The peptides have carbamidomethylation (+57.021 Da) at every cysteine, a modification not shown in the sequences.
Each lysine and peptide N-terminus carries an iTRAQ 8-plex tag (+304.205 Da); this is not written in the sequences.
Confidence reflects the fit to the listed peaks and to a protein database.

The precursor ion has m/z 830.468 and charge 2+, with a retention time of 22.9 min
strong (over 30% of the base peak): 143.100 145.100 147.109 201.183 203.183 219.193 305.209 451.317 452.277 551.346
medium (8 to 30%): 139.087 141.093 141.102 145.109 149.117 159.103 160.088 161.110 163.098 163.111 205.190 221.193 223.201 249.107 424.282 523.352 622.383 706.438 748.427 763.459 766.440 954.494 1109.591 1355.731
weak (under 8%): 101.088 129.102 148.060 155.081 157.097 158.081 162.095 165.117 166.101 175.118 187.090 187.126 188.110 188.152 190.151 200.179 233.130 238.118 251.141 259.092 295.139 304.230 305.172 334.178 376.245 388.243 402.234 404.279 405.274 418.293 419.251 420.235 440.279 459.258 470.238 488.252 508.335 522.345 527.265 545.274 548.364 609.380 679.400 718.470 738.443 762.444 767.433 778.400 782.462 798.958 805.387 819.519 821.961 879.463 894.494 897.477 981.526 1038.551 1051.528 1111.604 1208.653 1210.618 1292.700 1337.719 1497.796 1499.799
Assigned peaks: 451.317 -> y(1)+, 609.380 -> y(3)+, 706.438 -> y(4)+, 763.459 -> y(5)+, 894.494 -> y(6)+, 981.526 -> y(7)+, 1038.551 -> y(8)+, 1109.591 -> y(9)+, 1208.653 -> y(10)+, 452.277 -> b(1)+, 551.346 -> b(2)+, 622.383 -> b(3)+, 679.400 -> b(4)+, 766.440 -> b(5)+, 897.477 -> b(6)+, 954.494 -> b(7)+, 748.427 -> b(5)-H2O+, 879.463 -> b(6)-H2O+, 424.282 -> a(1)+, 523.352 -> a(2)+, 738.443 -> a(5)+, 821.961 -> prec-NH3++, 305.209 -> cleaved tag
What it could be:
1. FVAGSMGPGTK - 0.98
Modifications: only the fixed ones; Elemental formula: C60[13C]14H122N18[15N]2O20S; Theoretical neutral mass: 1658.9275 Da; Matched intensity: 31%; Bond coverage: 9 of 10; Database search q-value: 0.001; Order not shown by the fragments: G9-T10

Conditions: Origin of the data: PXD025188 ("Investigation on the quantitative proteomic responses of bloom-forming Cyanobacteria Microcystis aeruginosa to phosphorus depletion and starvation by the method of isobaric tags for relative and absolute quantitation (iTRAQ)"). The sample material stems from Microcystis aeruginosa. Experimental condition: strain: FACHB-905; material: cells; medium: BG-11 with varied phosphorus; time: 7 days; mixed conditions: phosphorus 5.4 mg/L (2 replicates), 0.054 mg/L (3 replicates), 0 mg/L (3 replicates); fraction: SCX fraction 6. Protein cleavage by trypsin. Which instrument and fragmentation? Q Exactive HF and HCD.